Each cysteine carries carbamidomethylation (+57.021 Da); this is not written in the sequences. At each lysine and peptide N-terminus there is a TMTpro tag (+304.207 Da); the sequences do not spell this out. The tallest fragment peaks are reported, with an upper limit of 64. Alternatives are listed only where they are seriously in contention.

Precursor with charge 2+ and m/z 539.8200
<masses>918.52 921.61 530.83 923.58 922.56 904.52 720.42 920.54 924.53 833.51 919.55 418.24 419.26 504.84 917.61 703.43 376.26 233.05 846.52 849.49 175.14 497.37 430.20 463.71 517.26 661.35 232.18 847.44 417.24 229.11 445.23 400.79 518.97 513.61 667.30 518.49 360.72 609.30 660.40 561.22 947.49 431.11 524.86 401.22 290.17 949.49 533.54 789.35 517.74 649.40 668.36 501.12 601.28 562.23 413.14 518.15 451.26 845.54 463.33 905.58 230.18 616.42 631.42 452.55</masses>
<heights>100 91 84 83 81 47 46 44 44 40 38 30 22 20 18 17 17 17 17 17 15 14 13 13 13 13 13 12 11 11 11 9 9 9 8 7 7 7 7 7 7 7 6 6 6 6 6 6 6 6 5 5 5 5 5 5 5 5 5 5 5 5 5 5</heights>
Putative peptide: ASWAIAR - 0.99
Molecular formula: C43[13C]7H80N12[15N]2O12; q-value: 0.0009; Order not fixed by the main ion series: none
Explained peaks: 175.14 = y1; 229.11 = y2-NH3; 376.26 = b1; 430.20 = y4; 445.23 = b2-H2O; 463.33 = b2; 530.83 = parent-H2O(2+); 616.42 = y5; 631.42 = b3-H2O; 649.40 = b3; 703.43 = y6; 720.42 = b4; 833.51 = b5; 904.52 = b6; 905.58 = b6 iso1

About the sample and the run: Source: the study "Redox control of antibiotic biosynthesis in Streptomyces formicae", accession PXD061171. Sample from Streptomyces formicae. Sample details: material: whole-cell biomass; medium: SFM agar; time: 5 days growth. Proteolysis: trypsin. Instrument = Orbitrap Eclipse; fragmentation = CID. Fragment masses are of low resolution, good to about 0.5 m/z.